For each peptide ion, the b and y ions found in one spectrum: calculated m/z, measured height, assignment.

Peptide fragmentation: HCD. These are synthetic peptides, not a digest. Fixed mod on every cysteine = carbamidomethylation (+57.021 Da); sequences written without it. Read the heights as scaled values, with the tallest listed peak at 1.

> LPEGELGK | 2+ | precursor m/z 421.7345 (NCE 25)
729.378[0.23] <y7>,
632.325[0.13] <y6>,
526.251[0.01] <b5>,
503.282[0.05] <y5>,
365.193[1.00] <y7 2+>,
317.218[0.02] <y3>,
211.144[0.03] <b2>,
204.134[0.02] <y2>

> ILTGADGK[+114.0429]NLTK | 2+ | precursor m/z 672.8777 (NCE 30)
1231.664[0.09] <y11>,
1198.643[0.01] <b11>,
1118.580[1.00] <y10>,
1097.595[0.01] <b10>,
1017.532[0.51] <y9>,
984.511[0.02] <b9>,
960.511[0.19] <y8>,
889.474[0.35] <y7>,
774.447[0.31] <y6>,
717.425[0.06] <y5>,
628.330[0.02] <b7>,
616.336[0.18] <y11 2+>,
571.309[0.02] <b6>,
559.794[0.55] <y10 2+>,
509.270[0.13] <y9 2+>,
480.759[0.10] <y8 2+>,
475.287[0.13] <y4>,
456.282[0.02] <b5>,
445.241[0.04] <y7 2+>,
387.727[0.01] <y6 2+>,
385.245[0.02] <b4>,
361.245[0.04] <y3>,
328.223[0.09] <b3>,
248.160[0.14] <y2>,
227.175[0.49] <b2>,
147.113[0.09] <y1>

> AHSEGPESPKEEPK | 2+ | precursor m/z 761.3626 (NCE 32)
1313.622[0.62] <y12>,
1278.560[0.24] <b12>,
1226.590[0.18] <y11>,
1149.517[0.04] <b11>,
1097.547[0.29] <y10>,
1040.526[0.18] <y9>,
814.430[0.10] <y7>,
795.327[0.07] <b8>,
727.398[0.16] <y6>,
725.844[0.19] <y13 2+>,
708.295[0.07] <b7>,
688.310[0.02] <b13 2+>,
657.315[0.13] <y12 2+>,
639.784[0.05] <b12 2+>,
549.277[0.03] <y10 2+>,
502.251[0.04] <y4>,
482.199[0.10] <b5>,
425.178[0.10] <b4>,
398.167[0.03] <b8 2+>,
373.208[0.03] <y3>,
296.135[0.24] <b3>,
244.166[0.42] <y2>,
209.103[1.00] <b2>,
147.113[0.03] <y1>

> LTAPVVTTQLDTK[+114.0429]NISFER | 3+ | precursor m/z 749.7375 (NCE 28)
1765.908[0.02] <y14>,
1666.839[0.10] <y13>,
1565.792[0.10] <y12>,
1464.744[0.11] <y11>,
1336.686[0.21] <y10>,
1223.601[0.31] <y9>,
1108.575[0.16] <y8>,
1067.561[0.07] <y18 2+>,
1017.037[0.38] <y17 2+>,
1007.527[0.12] <y7>,
981.518[1.00] <y16 2+>,
972.525[0.10] <b17 2+>,
932.992[0.19] <y15 2+>,
911.520[0.02] <b9>,
883.458[0.58] <y14 2+>,
855.475[0.03] <b15 2+>,
833.923[0.44] <y13 2+>,
783.400[0.19] <y12 2+>,
765.389[0.41] <y6>,
732.876[0.08] <y11 2+>,
668.846[0.08] <y10 2+>,
651.346[0.21] <y5>,
612.304[0.07] <y9 2+>,
581.366[0.02] <b6>,
554.791[0.17] <y8 2+>,
538.262[0.62] <y4>,
504.267[0.07] <y7 2+>,
482.297[0.03] <b5>,
451.230[0.14] <y3>,
383.229[0.04] <b4>,
304.162[0.09] <y2>,
286.176[0.02] <b3>,
215.139[0.31] <b2>,
175.119[0.11] <y1>

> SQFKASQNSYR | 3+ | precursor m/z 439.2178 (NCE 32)
953.480[0.04] <y8>,
825.385[1.00] <y7>,
777.389[0.02] <b7>,
754.348[0.42] <y6>,
667.316[0.13] <y5>,
649.330[0.04] <b6>,
562.298[0.08] <b5>,
550.778[0.22] <y9 2+>,
539.257[0.51] <y4>,
491.261[0.01] <b4>,
477.244[0.30] <y8 2+>,
425.214[0.35] <y3>,
363.166[0.05] <b3>,
338.182[0.16] <y2>,
216.098[0.40] <b2>,
175.119[0.17] <y1>

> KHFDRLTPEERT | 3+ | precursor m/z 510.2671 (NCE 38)
845.436[0.07] <y7>,
732.352[0.07] <y6>,
700.849[0.68] <y11 2+>,
684.358[0.01] <b5>,
632.320[1.00] <y10 2+>,
631.305[0.32] <y5>,
627.317[0.02] <b10 2+>,
558.786[0.13] <y9 2+>,
534.252[0.05] <y4>,
528.257[0.01] <b4>,
501.272[0.26] <y8 2+>,
449.748[0.01] <b7 2+>,
405.209[0.31] <y3>,
342.682[0.01] <b5 2+>,
316.156[0.07] <y5 2+>,
276.167[0.10] <y2>,
266.161[0.04] <b2>,
120.066[0.03] <y1>